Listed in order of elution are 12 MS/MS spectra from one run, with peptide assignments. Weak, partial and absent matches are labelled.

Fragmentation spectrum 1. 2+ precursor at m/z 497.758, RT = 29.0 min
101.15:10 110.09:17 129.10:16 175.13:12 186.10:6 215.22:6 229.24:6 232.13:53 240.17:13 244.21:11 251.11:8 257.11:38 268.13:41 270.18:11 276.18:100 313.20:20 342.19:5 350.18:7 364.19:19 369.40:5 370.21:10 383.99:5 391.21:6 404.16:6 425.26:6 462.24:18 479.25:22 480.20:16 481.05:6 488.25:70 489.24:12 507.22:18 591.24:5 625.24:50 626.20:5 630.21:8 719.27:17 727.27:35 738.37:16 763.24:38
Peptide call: AGQIHPDTR (0.99)
What each peak is:
- y1, 175.13
- y2, 276.18
- y3, 391.21
- y4, 488.25
- y5, 625.24
- y5^2+, 313.20
- y6, 738.37
- y8^2+, 462.24
- b2, 129.10
- b3, 257.11
- b4, 370.21
- b5, 507.22
- b7, 719.27
- b3-17, 240.17
- a2, 101.15
- a3, 229.24
- a4, 342.19
- a5, 479.25
- imm(H), 110.09
- y5 M+1, 626.20

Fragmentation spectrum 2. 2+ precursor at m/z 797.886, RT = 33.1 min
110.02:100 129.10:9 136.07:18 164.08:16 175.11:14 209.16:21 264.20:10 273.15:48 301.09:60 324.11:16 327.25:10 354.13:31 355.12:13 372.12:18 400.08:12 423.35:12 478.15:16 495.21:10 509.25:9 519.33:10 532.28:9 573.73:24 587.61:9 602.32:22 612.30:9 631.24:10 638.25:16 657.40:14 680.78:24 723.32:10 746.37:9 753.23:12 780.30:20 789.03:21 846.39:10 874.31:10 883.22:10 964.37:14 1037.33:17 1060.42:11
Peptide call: IYDRETGEVHYGR (0.90)
What each peak is:
- y1, 175.11
- y4, 532.28
- y5, 631.24
- y10^2+, 602.32
- b8, 964.37
- prec-18^2+, 789.03
- imm(H), 110.02
- imm(Y), 136.07

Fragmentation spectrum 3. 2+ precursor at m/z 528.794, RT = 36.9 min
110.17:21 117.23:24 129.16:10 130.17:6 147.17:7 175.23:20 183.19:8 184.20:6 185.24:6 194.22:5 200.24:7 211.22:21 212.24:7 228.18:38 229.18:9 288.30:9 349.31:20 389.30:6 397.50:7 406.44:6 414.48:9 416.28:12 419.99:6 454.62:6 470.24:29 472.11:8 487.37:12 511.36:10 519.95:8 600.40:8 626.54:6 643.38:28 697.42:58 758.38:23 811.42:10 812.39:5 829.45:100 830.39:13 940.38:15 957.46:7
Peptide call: VQADNLQLR (0.99)
What each peak is:
- y1, 175.23
- y2, 288.30
- y3, 416.28
- y5, 643.38
- y6, 758.38
- y7, 829.45
- y8, 957.46
- b2, 228.18
- y5-17, 626.54
- y7-18, 811.42
- y7-18^2+, 406.44
- y8-18^2+, 470.24
- b2-17, 211.22
- a2, 200.24
- y4-18 or b5-17, 511.36
- prec-18^2+, 519.95
- y7 M+1, 830.39

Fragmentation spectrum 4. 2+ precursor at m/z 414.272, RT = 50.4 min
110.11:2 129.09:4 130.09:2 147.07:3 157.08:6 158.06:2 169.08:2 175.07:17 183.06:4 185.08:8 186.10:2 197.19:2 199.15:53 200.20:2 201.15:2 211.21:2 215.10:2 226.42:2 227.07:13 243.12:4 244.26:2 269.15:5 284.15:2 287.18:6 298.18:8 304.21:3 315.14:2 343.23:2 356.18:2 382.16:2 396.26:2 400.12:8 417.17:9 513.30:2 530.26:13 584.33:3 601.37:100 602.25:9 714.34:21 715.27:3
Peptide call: IIALLER (0.95)
What each peak is:
- y1, 175.07
- y2, 304.21
- y3, 417.17
- y4, 530.26
- y5, 601.37
- y6, 714.34
- b2, 227.07
- b3, 298.18
- y1-18, 157.08
- y2-17, 287.18
- y3-17, 400.12
- y5-17, 584.33
- a2, 199.15
- y5 M+1, 602.25
- y6 M+1, 715.27

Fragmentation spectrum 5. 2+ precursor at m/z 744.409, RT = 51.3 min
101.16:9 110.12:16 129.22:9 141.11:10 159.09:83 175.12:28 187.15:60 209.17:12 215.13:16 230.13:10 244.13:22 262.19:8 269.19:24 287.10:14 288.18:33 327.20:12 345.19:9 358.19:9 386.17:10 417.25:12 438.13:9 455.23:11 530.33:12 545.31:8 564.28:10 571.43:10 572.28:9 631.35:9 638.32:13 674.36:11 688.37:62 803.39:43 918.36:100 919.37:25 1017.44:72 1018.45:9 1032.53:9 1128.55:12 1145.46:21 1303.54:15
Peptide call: TLDQLEDKGLISR (0.90)
What each peak is:
- y1, 175.12
- y2, 262.19
- y5, 545.31
- b2, 215.13
- b5, 571.43
- y2-18, 244.13
- y3-17, 358.19
- a2, 187.15

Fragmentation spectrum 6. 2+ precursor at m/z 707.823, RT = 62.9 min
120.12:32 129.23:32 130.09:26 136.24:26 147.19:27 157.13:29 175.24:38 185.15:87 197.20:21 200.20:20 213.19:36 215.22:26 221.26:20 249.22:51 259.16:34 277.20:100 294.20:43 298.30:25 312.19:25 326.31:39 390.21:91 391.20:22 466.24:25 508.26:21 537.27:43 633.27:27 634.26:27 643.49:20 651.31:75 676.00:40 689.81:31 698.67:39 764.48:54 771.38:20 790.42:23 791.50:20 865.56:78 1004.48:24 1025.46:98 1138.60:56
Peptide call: M[+15.9949]ELC[+57.0215]TINAGDFK (0.99)
What each peak is:
- y1, 147.19
- y2, 294.20
- y4, 466.24
- y5, 537.27
- y6^2+, 326.31
- y7, 764.48
- y8, 865.56
- y9, 1025.46
- y10, 1138.60
- b2, 277.20
- b3, 390.21
- y1-18, 129.23
- b2-18, 259.16
- b5-18, 633.27
- a2, 249.22
- y6 or b5, 651.31
- prec-18^2+, 698.67

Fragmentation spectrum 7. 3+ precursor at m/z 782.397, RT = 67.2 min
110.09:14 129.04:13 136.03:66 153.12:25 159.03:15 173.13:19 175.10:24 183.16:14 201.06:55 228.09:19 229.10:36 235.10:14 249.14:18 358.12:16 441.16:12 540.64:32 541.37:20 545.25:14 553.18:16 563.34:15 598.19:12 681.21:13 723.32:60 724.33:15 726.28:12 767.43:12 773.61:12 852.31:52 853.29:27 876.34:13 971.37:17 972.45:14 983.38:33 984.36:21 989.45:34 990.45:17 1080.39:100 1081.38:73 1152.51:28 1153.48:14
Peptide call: LNAQPHGASLYLPMEGLNTYR (0.65) / INAQPHGASLYLPMEGLNTYR (0.35)
Leucine and isoleucine cannot be told apart here.
What each peak is, assuming the first:
- y1, 175.10
- y4, 553.18
- y6, 723.32
- y7, 852.31
- y8, 983.38
- y9, 1080.39
- y9^2+, 540.64
- b2, 228.09
- b9, 876.34
- b10, 989.45
- b11, 1152.51
- y12-18^2+, 726.28
- imm(H), 110.09
- imm(Y), 136.03
- y6 M+1, 724.33
- y7 M+1, 853.29
- y8 M+1, 984.36
- b10 M+1, 990.45
- y9 M+1, 1081.38
- b11 M+1, 1153.48

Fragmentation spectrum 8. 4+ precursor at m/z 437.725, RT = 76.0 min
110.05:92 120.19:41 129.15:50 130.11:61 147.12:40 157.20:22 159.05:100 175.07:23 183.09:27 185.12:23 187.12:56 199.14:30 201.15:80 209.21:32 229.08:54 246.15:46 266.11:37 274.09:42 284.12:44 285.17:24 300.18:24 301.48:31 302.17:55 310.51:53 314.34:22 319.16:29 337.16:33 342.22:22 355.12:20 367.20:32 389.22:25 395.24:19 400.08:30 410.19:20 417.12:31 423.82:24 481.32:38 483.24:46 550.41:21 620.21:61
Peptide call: VSWDDALDLIHAQHK (0.99)
What each peak is:
- y1, 147.12
- y2, 284.12
- y4, 483.24
- y5, 620.21
- y7^2+, 423.82
- y8^2+, 481.32
- y14^3+, 550.41
- b2, 187.12
- y2-18, 266.11
- y3-17, 395.24
- b3-18, 355.12
- imm(H), 110.05
- imm(W), 159.05

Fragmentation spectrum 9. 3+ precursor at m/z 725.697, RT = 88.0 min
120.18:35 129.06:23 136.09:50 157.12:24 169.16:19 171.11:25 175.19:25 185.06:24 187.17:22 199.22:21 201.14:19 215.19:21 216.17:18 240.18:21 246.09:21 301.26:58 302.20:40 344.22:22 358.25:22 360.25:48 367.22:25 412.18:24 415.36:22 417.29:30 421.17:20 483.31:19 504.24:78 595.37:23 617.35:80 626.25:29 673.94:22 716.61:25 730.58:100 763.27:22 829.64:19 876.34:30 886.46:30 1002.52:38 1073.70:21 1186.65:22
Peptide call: M[+15.9949]DNGLDTIIGENGVLLSGGQR (0.99)
What each peak is:
- y1, 175.19
- y3, 360.25
- y4, 417.29
- y5, 504.24
- y6, 617.35
- y7, 730.58
- y8, 829.64
- y8^2+, 415.36
- y9, 886.46
- y12, 1186.65
- b7, 763.27
- b8, 876.34
- b13^2+, 673.94
- y1-18, 157.12
- b2-17, 246.09
- a1, 120.18

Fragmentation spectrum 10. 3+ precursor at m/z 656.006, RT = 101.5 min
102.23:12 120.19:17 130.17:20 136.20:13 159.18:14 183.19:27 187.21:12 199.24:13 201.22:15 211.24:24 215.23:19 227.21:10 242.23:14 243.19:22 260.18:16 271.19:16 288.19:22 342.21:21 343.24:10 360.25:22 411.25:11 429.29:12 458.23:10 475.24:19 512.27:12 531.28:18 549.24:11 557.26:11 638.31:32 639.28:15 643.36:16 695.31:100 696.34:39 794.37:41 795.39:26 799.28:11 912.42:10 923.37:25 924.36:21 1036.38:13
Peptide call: WTPIMSTLLEVGYDNVK (0.99)
What each peak is:
- y3, 360.25
- y4, 475.24
- y5, 638.31
- y6, 695.31
- y7, 794.37
- y8, 923.37
- y9, 1036.38
- b2, 288.19
- y1-17, 130.17
- y3-18, 342.21
- y4-17, 458.23
- b7-18, 799.28
- b8-18, 912.42
- a2, 260.18
- imm(Y), 136.20
- y5 M+1, 639.28
- y6 M+1, 696.34
- y7 M+1, 795.39

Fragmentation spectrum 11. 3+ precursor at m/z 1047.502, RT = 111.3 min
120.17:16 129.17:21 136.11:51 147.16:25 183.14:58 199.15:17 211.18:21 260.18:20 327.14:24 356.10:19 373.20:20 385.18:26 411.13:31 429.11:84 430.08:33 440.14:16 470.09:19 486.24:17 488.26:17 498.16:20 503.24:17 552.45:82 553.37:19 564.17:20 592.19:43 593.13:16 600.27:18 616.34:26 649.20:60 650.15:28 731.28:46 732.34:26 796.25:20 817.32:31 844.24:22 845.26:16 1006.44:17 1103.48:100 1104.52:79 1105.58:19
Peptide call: [-17.0265]-QTTDYGFGQSTC[+57.0215]VGIGGDPIPGSNFIDILK (0.90)
What each peak is:
- y1, 147.16
- y2, 260.18
- y3, 373.20
- y4, 488.26
- y9, 1006.44
- y10, 1103.48
- y10^2+, 552.45
- b4, 429.11
- b5, 592.19
- b6, 649.20
- b7, 796.25
- b4-18, 411.13
- a5, 564.17
- imm(F), 120.17
- imm(Y), 136.11
- b4 M+1, 430.08
- b5 M+1, 593.13
- b6 M+1, 650.15
- y10 M+1, 1104.52

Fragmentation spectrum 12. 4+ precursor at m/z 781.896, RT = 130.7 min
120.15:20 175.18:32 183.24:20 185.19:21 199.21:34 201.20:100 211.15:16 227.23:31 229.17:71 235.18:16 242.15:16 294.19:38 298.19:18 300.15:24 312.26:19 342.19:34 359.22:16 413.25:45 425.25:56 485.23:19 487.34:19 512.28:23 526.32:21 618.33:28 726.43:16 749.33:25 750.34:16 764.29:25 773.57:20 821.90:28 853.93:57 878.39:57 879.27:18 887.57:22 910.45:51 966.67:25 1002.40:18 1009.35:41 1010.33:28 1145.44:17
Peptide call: DLANALDTSHGVGAQLPLTAAVMEMMQALR (0.90)
What each peak is:
- y1, 175.18
- y3, 359.22
- y4, 487.34
- y5, 618.33
- y6, 749.33
- y7, 878.39
- b2, 229.17
- b3, 300.15
- b5, 485.23
- b18^2+, 887.57
- y3-17, 342.19
- b2-18, 211.15
- b16-18^2+, 773.57
- b17-18^2+, 821.90
- a2, 201.20
- y8 or b21^2+, 1009.35
- y7 M+1, 879.27

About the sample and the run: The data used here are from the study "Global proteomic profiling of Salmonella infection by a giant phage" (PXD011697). This sample is of Salmonella phage SPN3US origin. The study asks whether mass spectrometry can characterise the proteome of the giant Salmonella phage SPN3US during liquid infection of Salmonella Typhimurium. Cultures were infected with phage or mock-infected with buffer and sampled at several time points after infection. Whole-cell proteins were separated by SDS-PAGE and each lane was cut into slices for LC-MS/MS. Digestion enzyme: trypsin. Instrument used: Orbitrap Fusion Lumos. The fragment scans are low resolution (about ±0.5 m/z).